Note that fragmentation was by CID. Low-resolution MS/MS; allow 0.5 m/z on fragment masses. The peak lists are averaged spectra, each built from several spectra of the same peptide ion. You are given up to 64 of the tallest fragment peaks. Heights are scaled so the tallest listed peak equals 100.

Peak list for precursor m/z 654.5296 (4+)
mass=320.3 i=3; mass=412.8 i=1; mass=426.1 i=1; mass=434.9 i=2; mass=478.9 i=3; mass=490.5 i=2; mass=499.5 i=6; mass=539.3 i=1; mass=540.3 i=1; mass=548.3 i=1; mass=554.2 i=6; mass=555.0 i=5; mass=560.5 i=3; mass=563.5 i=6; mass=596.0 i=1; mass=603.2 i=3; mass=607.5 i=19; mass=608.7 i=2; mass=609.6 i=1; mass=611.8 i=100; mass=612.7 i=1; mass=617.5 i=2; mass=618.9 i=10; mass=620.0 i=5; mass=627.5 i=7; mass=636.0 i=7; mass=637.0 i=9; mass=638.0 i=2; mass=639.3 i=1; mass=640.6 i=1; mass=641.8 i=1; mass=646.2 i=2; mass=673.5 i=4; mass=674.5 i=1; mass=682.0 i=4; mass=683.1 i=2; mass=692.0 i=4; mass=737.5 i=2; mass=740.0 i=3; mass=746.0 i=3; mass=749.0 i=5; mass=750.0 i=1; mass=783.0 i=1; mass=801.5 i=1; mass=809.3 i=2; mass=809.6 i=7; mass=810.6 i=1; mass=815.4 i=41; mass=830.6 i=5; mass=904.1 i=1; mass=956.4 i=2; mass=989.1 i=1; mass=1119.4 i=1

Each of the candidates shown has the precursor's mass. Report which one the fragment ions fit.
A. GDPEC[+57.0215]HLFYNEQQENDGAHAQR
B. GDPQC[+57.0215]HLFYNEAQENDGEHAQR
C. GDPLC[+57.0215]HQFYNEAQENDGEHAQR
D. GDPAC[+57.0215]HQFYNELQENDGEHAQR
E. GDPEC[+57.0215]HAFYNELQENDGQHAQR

A, which is GDPEC[+57.0215]HLFYNEQQENDGAHAQR.

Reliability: 0.99
Ion assignments:
| m/z | ion |
|---|---|
| 320.3 | y6^2 |
| 563.5 | y10^2 |
| 627.5 | y11^2 |
| 692.0 | y12^2 |
| 749.0 | y13^2 |
| 830.6 | y14^2 |
| 815.4 | y20^3 |
| 478.9 | b8^2 |
| 617.5 | b10^2 |
| 682.0 | b11^2 |
| 746.0 | b12^2 |